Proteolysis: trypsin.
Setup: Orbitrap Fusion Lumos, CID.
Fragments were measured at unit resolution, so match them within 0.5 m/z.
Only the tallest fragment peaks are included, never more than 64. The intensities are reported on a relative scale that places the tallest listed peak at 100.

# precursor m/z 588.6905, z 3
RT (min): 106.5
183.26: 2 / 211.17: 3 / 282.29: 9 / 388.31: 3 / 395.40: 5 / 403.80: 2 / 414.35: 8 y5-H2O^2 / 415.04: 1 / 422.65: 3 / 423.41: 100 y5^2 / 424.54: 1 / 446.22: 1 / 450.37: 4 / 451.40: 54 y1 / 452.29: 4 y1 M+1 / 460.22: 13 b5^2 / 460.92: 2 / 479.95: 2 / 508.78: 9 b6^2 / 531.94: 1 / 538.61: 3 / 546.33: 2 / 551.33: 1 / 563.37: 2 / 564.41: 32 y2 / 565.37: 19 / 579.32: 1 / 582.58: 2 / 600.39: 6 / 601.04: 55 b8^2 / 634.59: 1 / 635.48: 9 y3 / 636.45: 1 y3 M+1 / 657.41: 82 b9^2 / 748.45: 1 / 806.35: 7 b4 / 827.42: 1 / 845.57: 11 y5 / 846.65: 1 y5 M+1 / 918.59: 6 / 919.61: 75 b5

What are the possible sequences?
{"[TMTpro]-WEDAIPLALK[TMTpro]": "99%"}

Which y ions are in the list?
y1, y2, y3 and y5.